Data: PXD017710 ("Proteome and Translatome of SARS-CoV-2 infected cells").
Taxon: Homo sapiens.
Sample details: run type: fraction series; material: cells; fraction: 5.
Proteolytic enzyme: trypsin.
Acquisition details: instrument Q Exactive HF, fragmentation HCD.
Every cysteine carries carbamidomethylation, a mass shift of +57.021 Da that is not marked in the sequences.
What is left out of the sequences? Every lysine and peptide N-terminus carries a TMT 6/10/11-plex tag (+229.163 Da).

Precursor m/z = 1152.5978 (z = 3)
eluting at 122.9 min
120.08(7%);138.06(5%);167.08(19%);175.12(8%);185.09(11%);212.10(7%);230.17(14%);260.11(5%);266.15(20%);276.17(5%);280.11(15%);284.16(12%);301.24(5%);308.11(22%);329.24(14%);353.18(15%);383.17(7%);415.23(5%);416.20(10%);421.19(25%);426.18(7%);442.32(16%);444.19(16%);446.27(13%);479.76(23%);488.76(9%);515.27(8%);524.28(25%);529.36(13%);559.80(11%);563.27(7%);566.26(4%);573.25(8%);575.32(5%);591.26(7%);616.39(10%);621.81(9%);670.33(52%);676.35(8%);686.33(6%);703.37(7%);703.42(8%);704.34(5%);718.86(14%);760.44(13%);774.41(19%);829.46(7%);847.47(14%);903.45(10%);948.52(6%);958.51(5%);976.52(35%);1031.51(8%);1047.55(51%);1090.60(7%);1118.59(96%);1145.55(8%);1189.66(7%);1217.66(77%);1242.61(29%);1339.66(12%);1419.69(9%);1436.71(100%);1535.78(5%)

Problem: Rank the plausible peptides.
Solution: VLSSSGSEAAVPSVCFLVPPPNQEAQEAVTR
Probability: 99%

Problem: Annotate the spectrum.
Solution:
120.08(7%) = imm(F);138.06(5%) = n/a;167.08(19%) = int. PS-H2O;175.12(8%) = y1;185.09(11%) = int. PS;212.10(7%) = int. PN;230.17(14%) = whole tag;260.11(5%) = int. VC;266.15(20%) = int. VPS-H2O;276.17(5%) = y2;280.11(15%) = int. CF-CO;284.16(12%) = int. VPS;301.24(5%) = a1;308.11(22%) = int. CF;329.24(14%) = b1;353.18(15%) = n/a;383.17(7%) = n/a;415.23(5%) = n/a;416.20(10%) = n/a;421.19(25%) = int. CFL;426.18(7%) = n/a;442.32(16%) = b2;444.19(16%) = int. PSVC;446.27(13%) = y4;479.76(23%) = n/a;488.76(9%) = n/a;515.27(8%) = n/a;524.28(25%) = n/a;529.36(13%) = b3;559.80(11%) = n/a;563.27(7%) = n/a;566.26(4%) = int. PPNQE;573.25(8%) = n/a;575.32(5%) = y5;591.26(7%) = int. PSVCF;616.39(10%) = b4;621.81(9%) = y11++;670.33(52%) = y12++;676.35(8%) = n/a;686.33(6%) = n/a;703.37(7%) = y6;703.42(8%) = b5;704.34(5%) = int. PSVCFL;718.86(14%) = y13++;760.44(13%) = b6;774.41(19%) = y7;829.46(7%) = b7-H2O;847.47(14%) = b7;903.45(10%) = y8;948.52(6%) = a8;958.51(5%) = b8-H2O;976.52(35%) = b8;1031.51(8%) = y9;1047.55(51%) = b9;1090.60(7%) = a10;1118.59(96%) = b10;1145.55(8%) = y10;1189.66(7%) = a11;1217.66(77%) = b11;1242.61(29%) = y11;1339.66(12%) = y12;1419.69(9%) = y13-NH3;1436.71(100%) = y13;1535.78(5%) = y14